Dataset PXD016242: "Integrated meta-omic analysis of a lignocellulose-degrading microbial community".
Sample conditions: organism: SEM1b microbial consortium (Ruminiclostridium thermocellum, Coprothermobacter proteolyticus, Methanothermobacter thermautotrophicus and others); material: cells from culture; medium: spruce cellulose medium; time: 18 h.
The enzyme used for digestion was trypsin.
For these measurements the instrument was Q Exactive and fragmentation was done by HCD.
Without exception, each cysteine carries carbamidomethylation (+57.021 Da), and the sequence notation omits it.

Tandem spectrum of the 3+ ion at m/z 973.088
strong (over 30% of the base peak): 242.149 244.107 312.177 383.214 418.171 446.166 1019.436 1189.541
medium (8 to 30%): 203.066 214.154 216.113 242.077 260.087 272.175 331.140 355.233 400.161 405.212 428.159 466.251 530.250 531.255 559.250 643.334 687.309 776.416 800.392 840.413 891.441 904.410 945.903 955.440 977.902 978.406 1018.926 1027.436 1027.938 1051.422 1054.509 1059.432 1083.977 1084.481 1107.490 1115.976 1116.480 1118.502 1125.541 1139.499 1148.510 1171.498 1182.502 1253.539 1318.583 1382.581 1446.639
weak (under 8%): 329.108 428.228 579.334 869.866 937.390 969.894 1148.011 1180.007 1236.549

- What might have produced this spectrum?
  DSGWIQLYSENNQEAYDNM[+15.9949]LM[+15.9949]AHR (confident)

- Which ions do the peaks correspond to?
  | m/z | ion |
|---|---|
| 203.07 | b2 |
| 214.15 | IQ-CO internal |
| 216.11 | GW-CO internal |
| 242.08 | b3-H2O |
| 242.15 | IQ internal |
| 244.11 | GW internal |
| 260.09 | b3 |
| 312.18 | y2 |
| 331.14 | SGW internal |
| 355.23 | IQL internal |
| 383.21 | y3 |
| 405.21 | QLY internal |
| 418.17 | a4 |
| 428.16 | b4-H2O |
| 428.23 | WIQ internal |
| 446.17 | b4 |
| 466.25 | y4-CH4SO |
| 530.25 | y4 |
| 531.26 | a5 |
| 559.25 | b5 |
| 579.33 | y5-CH4SO |
| 643.33 | y5 |
| 687.31 | b6 |
| 800.39 | b7 |
| 840.41 | y7-CH4SO |
| 869.87 | y14++ |
| 904.41 | y7 |
| 945.90 | y16-CH4SO++ |
| 955.44 | y8-CH4SO |
| 977.90 | y16++ |
| 978.41 | y16++ M+1 |
| 1019.44 | y8 |
| 1027.44 | y17-CH4SO++ |
| 1027.94 | y17-CH4SO++ M+1 |
| 1059.43 | y17++ |
| 1083.98 | y18-CH4SO++ |
| 1084.48 | y18-CH4SO++ M+1 |
| 1115.98 | y18++ |
| 1116.48 | y18++ M+1 |
| 1118.50 | y9-CH4SO |
| 1148.01 | y19-CH4SO++ |
| 1148.51 | y19-CH4SO++ M+1 |
| 1171.50 | y19-NH3++ |
| 1180.01 | y19++ |
| 1182.50 | y9 |
| 1189.54 | y10-CH4SO |
| 1236.55 | y20++ |
| 1253.54 | y10 |
| 1318.58 | y11-CH4SO |
| 1382.58 | y11 |
| 1446.64 | y12-CH4SO |

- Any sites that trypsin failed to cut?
  None were missed.

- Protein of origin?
  Pyruvate flavodoxin/ferredoxin oxidoreductase domain protein (Cthe_2392, A3DI15, Acetivibrio thermocellus), residues 129 to 152.

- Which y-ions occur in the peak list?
  y2, y3, y4, y5, y7, y8, y9, y10, y11, y14, y16, y17, y18, y19 and y20.

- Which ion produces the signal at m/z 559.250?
  m/z: 559.250 | Ion: b5 | Description: the first 5 residues (DSGWI), charge 1+